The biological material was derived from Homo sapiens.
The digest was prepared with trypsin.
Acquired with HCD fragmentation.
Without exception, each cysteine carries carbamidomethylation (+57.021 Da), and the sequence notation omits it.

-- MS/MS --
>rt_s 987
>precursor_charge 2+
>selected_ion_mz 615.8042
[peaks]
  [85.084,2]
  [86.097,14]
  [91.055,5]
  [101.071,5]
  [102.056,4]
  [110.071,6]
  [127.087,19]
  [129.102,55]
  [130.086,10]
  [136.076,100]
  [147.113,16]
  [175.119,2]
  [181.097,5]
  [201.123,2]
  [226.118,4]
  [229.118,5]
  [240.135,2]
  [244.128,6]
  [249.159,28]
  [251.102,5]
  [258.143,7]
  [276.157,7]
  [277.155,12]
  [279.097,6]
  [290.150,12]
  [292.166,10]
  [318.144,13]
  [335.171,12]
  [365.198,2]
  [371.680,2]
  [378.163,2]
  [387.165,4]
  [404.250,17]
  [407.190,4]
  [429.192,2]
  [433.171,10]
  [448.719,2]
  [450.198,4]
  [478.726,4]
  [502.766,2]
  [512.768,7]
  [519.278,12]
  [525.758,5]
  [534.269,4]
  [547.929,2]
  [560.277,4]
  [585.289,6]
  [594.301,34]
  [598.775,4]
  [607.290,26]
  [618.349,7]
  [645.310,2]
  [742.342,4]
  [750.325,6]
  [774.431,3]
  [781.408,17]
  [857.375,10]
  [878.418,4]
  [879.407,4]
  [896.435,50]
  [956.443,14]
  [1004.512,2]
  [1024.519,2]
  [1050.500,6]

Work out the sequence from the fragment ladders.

Converting the precursor at m/z 615.8042 (2+) to neutral mass gives 1229.594 Da.

y ladder from the C-terminus, baseline water + proton = 19.018:
y1 147.113: +128.095 = K
y2 276.157: +129.044 = E
y3 404.250: +128.093 = K
y4 519.278: +115.028 = D
y5 618.349: +99.071 = V
y6 781.408: +163.059 = Y
y7 896.435: +115.027 = D
Last y ion to whole peptide (MH+): 334.17 = a gap of unknown composition

With a proton (1.007) as the starting point, the b ladder from the N-terminus reads:
b 335.171: +334.164 = a gap of unknown composition
b 450.198: +115.027 = D

So far the sequence reads [334.164]DYVDKEK, with masses in place of the unread parts.

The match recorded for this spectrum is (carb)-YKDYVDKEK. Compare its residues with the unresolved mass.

- (carb)-YK: calculated 334.164, observed 334.164
The whole peptide comes to 1229.593 Da, against 1229.594 measured.

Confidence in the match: secure
Matched peaks: 136.076 (immonium Y), 129.102 (y1-H2O), 896.435 (y7), 607.290 (precursor-NH3++), 781.408 (y6), 404.250 (y3), 147.113 (y1), 318.144 (b2-NH3), 335.171 (b2), 519.278 (y4), 130.086 (y1-NH3), 433.171 (b3-NH3), 276.157 (y2), 618.349 (y5), 512.768 (y8++), 258.143 (y2-H2O), 244.128 (internal KD), 279.097 (internal DY), 251.102 (internal DY-CO), 450.198 (b3), 878.418 (y7-H2O), 879.407 (y7-NH3), 407.190 (internal KDY), 102.056 (immonium E), 448.719 (y7++), 378.163 (internal DYV)